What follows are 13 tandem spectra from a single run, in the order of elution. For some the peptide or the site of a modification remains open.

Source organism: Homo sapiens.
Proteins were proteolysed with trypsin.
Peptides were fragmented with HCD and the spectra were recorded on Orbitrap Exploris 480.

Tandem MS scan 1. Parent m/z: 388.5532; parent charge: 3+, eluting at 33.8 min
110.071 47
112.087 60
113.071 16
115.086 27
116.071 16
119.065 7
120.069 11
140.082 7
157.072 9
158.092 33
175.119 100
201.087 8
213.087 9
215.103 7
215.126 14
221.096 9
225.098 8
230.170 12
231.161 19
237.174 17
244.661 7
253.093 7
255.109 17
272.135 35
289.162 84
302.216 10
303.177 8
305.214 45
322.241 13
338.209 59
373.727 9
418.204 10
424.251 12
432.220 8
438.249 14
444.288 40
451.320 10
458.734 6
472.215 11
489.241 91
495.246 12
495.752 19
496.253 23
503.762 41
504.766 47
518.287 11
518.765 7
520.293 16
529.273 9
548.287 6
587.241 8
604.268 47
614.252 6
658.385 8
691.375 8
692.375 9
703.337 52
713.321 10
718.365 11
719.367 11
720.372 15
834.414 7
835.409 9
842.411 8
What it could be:
1. [TMTpro]-RVDAENR	99%
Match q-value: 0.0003; Organism: Homo sapiens; Neutral mass: 1162.638 Da
Annotation:
112.087,immonium R-17
158.092,y1-17
175.119,y1
201.087,internal-AE
215.103,internal-VD
231.161,b1^2
272.135,y2-17
289.162,y2
305.214,cleaved tag
338.209,b3^2
373.727,b4^2
418.204,y3
438.249,b5^2
472.215,y4-17
489.241,y4
587.241,y5-17
604.268,y5
658.385,b3-17
703.337,y6

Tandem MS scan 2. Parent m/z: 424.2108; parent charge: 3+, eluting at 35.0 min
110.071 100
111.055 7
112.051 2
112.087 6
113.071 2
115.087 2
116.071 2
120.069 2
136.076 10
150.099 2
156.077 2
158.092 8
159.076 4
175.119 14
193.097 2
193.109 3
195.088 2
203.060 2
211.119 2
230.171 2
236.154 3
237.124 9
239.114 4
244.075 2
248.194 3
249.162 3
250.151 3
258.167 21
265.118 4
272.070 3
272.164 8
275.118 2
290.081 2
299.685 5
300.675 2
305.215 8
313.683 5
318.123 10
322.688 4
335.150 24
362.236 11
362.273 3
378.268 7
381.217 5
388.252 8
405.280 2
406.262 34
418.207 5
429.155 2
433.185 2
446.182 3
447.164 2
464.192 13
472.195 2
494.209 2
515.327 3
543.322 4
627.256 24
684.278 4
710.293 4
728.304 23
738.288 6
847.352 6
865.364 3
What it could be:
1. [TMTpro]-THTYEC[Carbamidomethyl]R	99%
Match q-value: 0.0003; Organism: Homo sapiens; Neutral mass: 1269.611 Da
Annotation:
110.071,immonium H
112.087,immonium R-17
136.076,immonium Y
158.092,y1-17
175.119,y1
211.119,internal-HT-28
237.124,internal-TY-28
239.114,internal-HT
265.118,internal-TY
272.070,internal-EC[Carbamidomethyl]-18
272.164,b2^2
290.081,internal-EC[Carbamidomethyl]
305.215,cleaved tag
313.683,b3-18^2
318.123,y2-17
322.688,b3^2
335.150,y2
378.268,a1
406.262,b1
418.207,parent-18^3
433.185,y6^2
446.182,y3-18
447.164,y3-17
464.192,y3
515.327,a2
543.322,b2
627.256,y4
710.293,y5-18
728.304,y5
847.352,y6-18
865.364,y6

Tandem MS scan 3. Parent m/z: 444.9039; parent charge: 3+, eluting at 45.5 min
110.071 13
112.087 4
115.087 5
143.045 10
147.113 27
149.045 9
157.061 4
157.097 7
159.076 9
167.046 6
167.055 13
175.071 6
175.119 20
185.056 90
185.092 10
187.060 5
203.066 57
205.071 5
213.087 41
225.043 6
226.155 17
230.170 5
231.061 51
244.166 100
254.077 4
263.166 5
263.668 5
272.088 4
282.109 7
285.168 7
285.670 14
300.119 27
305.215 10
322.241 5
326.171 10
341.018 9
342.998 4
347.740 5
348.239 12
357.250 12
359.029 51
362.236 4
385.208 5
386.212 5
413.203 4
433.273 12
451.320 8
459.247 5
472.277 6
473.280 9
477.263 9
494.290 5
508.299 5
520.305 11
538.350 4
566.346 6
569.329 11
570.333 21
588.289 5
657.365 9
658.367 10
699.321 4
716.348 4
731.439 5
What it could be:
1. [TMTpro]-QSPQEHFR	90%
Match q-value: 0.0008; Organism: Homo sapiens; Neutral mass: 1331.690 Da
Annotation:
110.071,immonium H
112.087,immonium R-17
175.119,y1
305.215,cleaved tag
433.273,b1
459.247,y3
520.305,b2
588.289,y4
699.321,y5-17
716.348,y5

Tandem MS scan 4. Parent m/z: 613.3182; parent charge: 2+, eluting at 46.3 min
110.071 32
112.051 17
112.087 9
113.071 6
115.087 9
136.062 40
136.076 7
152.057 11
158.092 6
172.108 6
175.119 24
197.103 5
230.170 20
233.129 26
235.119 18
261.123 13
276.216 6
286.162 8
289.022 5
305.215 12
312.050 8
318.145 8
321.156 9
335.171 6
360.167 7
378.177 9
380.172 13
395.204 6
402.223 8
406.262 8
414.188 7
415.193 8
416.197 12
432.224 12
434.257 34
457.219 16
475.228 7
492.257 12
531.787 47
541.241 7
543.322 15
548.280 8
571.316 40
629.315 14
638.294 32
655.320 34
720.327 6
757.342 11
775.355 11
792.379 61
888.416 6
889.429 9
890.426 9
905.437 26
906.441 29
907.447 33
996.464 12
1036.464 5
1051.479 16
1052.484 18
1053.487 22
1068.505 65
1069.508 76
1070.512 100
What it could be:
1. [TMTpro]-EHPYGRY	70%
Neutral mass: 1224.622 Da
Annotation:
110.071,immonium H
112.087,immonium R-17
136.076,immonium Y
305.215,cleaved tag
318.145,internal-PYG
321.156,y2-17
378.177,y3-17
395.204,y3
406.262,a1
434.257,b1
541.241,y4-17
543.322,a2
571.316,b2
638.294,y5-17
655.320,y5
775.355,y6-17
792.379,y6

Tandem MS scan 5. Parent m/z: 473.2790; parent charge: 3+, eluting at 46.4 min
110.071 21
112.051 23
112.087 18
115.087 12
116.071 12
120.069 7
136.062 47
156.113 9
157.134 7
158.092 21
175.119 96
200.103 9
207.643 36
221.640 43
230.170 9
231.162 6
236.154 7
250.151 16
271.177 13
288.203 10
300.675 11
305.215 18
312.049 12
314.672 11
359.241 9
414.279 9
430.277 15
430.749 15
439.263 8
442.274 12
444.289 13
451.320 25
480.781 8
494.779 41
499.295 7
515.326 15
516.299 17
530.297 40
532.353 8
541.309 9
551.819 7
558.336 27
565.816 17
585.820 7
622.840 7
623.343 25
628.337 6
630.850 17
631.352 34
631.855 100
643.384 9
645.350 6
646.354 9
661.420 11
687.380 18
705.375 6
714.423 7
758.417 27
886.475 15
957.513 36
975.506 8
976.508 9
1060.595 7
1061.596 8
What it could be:
1. [TMTpro]-RAQAEQAALR	99%
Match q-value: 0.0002; Organism: Homo sapiens; Neutral mass: 1416.815 Da
Annotation:
112.087,immonium R-17
158.092,y1-17
175.119,y1
231.162,b1^2
271.177,y2-17
288.203,y2
305.215,cleaved tag
359.241,y3
430.277,y4
430.749,b5^2
494.779,b6^2
515.326,b2-17
530.297,b7^2
532.353,b2
541.309,y5-17
558.336,y5
565.816,b8^2
643.384,b3-17
687.380,y6
714.423,b4-17
758.417,y7
886.475,y8
957.513,y9

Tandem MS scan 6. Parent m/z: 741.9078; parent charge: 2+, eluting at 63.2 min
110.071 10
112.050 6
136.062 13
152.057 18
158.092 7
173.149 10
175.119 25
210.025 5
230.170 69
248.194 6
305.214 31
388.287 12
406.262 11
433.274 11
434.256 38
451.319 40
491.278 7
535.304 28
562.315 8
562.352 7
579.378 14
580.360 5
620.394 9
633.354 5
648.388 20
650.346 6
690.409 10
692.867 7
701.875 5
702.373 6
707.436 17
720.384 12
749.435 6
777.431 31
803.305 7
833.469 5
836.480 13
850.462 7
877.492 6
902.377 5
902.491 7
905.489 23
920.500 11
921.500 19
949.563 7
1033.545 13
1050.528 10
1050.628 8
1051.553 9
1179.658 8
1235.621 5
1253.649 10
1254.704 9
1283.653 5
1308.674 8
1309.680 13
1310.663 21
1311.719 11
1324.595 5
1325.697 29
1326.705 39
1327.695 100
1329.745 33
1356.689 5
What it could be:
1. [TMTpro]-QEASLSVTSTR	99%
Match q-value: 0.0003; Organism: Homo sapiens; Neutral mass: 1481.801 Da
Annotation:
158.092,y1-17
175.119,y1
305.214,cleaved tag
433.274,b1
562.315,b2
633.354,b3
650.346,y6
702.373,b4-18
720.384,b4
833.469,b5
850.462,y8
902.491,b6-18
920.500,b6
921.500,y9

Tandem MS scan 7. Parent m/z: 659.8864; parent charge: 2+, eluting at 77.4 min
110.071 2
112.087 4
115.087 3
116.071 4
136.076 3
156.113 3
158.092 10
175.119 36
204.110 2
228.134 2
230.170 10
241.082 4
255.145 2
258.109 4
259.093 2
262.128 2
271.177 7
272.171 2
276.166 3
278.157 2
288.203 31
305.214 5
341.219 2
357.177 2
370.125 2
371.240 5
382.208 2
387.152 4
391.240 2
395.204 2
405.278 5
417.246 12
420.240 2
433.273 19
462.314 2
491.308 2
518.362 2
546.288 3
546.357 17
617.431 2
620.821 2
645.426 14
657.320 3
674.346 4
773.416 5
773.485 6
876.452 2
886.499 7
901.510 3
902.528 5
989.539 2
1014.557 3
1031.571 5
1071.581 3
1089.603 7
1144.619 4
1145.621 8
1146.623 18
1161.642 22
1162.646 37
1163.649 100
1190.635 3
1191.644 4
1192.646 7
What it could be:
1. [TMTpro]-QLVQEELR	99%
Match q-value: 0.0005; Organism: Homo sapiens; Neutral mass: 1317.758 Da
Annotation:
112.087,immonium R-17
158.092,y1-17
175.119,y1
271.177,y2-17
288.203,y2
305.214,cleaved tag
341.219,internal-LVQ
357.177,internal-VQE
387.152,internal-QEE
405.278,a1
417.246,y3
433.273,b1
518.362,a2
546.288,y4
546.357,b2
617.431,a3
645.426,b3
657.320,y5-17
674.346,y5
773.416,y6
773.485,b4
886.499,y7
902.528,b5
1031.571,b6

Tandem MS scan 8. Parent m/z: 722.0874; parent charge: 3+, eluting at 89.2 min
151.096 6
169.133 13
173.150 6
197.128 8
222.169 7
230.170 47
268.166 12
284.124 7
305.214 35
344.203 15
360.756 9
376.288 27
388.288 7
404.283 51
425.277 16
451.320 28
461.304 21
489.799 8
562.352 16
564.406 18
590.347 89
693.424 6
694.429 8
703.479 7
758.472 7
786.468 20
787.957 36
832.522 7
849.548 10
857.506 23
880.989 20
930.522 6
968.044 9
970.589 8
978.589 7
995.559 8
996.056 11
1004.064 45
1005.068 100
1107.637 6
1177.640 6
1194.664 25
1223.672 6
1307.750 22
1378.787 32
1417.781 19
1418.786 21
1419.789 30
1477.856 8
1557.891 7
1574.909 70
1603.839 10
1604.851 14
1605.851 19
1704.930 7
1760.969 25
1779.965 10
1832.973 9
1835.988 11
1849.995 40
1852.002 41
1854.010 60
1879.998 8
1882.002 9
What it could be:
1. [TMTpro]-VGEPVALSEEERLK[TMTpro]	99%
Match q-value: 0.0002; Organism: Homo sapiens; Neutral mass: 2163.240 Da
Annotation:
169.133,internal-PV-28
197.128,internal-PV
268.166,internal-PVA
284.124,internal-GEP
305.214,cleaved tag
360.756,y3^2
376.288,a1
404.283,b1
425.277,y4^2
451.320,y1
461.304,b2
489.799,y5^2
562.352,a3
564.406,y2
590.347,b3
703.479,y3-17
758.472,a5
786.468,b5
787.957,y11^2
832.522,y4-17
849.548,y4
857.506,b6
880.989,y13^2
970.589,b7
978.589,y5
1107.637,y6
1177.640,y7-17
1194.664,y7
1307.750,y8
1378.787,y9
1477.856,y10
1557.891,y11-17
1574.909,y11
1760.969,y13

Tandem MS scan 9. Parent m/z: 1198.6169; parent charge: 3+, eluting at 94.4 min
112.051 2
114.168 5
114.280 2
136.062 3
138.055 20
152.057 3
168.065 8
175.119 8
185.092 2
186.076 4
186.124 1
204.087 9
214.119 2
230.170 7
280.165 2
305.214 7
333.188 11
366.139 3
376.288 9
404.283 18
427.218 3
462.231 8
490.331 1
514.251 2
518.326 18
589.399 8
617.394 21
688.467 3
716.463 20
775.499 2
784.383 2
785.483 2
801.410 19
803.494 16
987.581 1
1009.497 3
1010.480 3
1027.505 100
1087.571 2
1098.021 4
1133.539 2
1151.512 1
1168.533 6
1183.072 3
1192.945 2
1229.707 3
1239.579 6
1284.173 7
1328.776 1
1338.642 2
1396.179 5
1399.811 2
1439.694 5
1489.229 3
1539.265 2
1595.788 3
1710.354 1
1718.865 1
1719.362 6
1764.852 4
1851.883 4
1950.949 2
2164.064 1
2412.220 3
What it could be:
1. [TMTpro]-VNVVSPSLEVAPGAGQGASSSRPDPEPLEEGTR	90%
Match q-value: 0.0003; Organism: Homo sapiens; Neutral mass: 3592.829 Da
Annotation:
175.119,y1
185.092,internal-SP
186.124,internal-NV-28
214.119,internal-NV
305.214,cleaved tag
333.188,y3
376.288,a1
404.283,b1
427.218,internal-PSLE
462.231,y4
490.331,a2
514.251,y9^2
518.326,b2
589.399,a3
617.394,b3
688.467,a4
716.463,b4
775.499,a5
784.383,y7-17
785.483,b5-18
801.410,y7
803.494,b5
987.581,b7
1009.497,y9-18
1010.480,y9-17
1027.505,y9
1098.021,y22^2
1133.539,y23^2
1183.072,y24^2
1192.945,parent-17^3
1229.707,b9
1239.579,y11
1284.173,b24^2
1328.776,b10
1338.642,y27-18^2
1396.179,y28^2
1399.811,b11
1439.694,y29^2
1489.229,y30^2
1595.788,y32^2
1710.354,b32^2

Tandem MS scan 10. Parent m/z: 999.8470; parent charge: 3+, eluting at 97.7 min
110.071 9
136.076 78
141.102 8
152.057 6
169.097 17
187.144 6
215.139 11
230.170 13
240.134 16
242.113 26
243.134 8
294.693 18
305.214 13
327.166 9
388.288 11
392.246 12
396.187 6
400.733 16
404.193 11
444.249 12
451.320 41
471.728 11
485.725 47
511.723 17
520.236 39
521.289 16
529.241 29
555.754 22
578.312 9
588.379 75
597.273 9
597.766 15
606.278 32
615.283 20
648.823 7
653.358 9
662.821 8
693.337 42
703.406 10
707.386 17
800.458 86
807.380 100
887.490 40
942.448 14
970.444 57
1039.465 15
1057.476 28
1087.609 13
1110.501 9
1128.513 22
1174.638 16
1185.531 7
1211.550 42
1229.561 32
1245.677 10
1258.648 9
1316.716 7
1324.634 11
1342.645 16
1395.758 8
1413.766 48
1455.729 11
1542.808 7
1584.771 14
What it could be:
1. [TMTpro]-SEGDNYSATLLEPAASSLSPDHK[TMTpro]	99%
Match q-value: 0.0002; Organism: Homo sapiens; Neutral mass: 2996.519 Da
Annotation:
110.071,immonium H
136.076,immonium Y
141.102,internal-PA-28
169.097,internal-PA
187.144,internal-TL-28
215.139,internal-TL
240.134,internal-PAA
243.134,internal-LE
294.693,y2^2
305.214,cleaved tag
327.166,internal-PAAS
392.246,b1
400.733,y4^2
444.249,y5^2
451.320,y1
521.289,b2
578.312,b3
588.379,y2
693.337,b4
703.406,y3
707.386,y11^2
800.458,y4
807.380,b5
887.490,y5
942.448,a6
970.444,b6
1039.465,b7-18
1057.476,b7
1087.609,y7
1110.501,b8-18
1128.513,b8
1174.638,y8
1211.550,b9-18
1229.561,b9
1245.677,y9
1316.716,y10
1324.634,b10-18
1342.645,b10
1395.758,y11-18
1413.766,y11
1455.729,b11
1542.808,y12
1584.771,b12

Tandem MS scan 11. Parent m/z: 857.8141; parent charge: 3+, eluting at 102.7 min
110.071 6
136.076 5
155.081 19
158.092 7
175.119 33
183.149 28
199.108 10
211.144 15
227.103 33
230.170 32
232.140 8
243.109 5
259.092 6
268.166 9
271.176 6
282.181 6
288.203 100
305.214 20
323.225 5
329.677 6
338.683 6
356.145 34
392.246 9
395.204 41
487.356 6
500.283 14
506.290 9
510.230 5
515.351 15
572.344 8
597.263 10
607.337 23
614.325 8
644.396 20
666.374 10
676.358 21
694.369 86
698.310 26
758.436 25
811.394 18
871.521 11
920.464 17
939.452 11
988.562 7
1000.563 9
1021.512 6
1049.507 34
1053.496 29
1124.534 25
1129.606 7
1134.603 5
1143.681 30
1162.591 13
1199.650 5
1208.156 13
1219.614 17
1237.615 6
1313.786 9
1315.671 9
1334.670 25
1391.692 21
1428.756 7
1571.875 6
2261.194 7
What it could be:
1. [TMTpro]-PLENLEEEGLPK[TMTpro]NPDLR	99%
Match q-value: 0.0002; Organism: Homo sapiens; Neutral mass: 2570.420 Da
Annotation:
158.092,y1-17
175.119,y1
268.166,internal-GLP
271.176,y2-17
288.203,y2
305.214,cleaved tag
487.356,a2
500.283,y4
515.351,b2
572.344,y7^2
614.325,y5
644.396,b3
758.436,b4
871.521,b5
1000.563,b6
1129.606,b7
1143.681,y7
1313.786,y9
1315.671,b9
1428.756,b10
1571.875,y11

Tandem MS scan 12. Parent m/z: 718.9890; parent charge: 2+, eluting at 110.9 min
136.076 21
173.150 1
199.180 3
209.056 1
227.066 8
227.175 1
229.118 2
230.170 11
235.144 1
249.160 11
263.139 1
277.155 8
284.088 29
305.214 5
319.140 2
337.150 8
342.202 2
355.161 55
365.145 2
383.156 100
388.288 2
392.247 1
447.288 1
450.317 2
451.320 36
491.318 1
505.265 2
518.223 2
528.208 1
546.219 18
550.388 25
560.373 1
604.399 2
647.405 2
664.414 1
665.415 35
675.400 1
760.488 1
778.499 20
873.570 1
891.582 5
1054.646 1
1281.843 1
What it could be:
1. [TMTpro]-SVIVGLIK[TMTpro]	90%
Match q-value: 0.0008; Organism: Homo sapiens; Neutral mass: 1435.963 Da
Annotation:
305.214,cleaved tag
392.247,b1
451.320,y1
491.318,b2
604.399,b3
760.488,b5
873.570,b6

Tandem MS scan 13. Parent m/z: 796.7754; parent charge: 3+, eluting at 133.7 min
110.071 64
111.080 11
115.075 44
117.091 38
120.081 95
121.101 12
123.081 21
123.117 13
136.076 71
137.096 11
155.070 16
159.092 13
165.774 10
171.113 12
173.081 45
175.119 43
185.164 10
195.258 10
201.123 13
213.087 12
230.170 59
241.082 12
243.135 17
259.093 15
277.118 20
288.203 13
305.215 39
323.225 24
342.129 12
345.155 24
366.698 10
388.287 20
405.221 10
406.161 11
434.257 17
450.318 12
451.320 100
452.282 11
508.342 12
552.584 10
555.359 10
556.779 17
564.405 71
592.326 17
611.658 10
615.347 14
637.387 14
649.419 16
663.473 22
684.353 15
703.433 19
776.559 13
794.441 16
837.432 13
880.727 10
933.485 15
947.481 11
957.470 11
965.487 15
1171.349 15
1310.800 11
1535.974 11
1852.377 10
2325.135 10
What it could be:
1. [TMTpro]-EASSASQFEELEIVLK[TMTpro]	99%
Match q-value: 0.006; Organism: Homo sapiens; Neutral mass: 2387.304 Da
Annotation:
120.081,immonium F
305.215,cleaved tag
406.161,internal-FEE
434.257,b1
451.320,y1
564.405,y2
592.326,b3
663.473,y3
776.559,y4
837.432,b6
947.481,b7-18
965.487,b7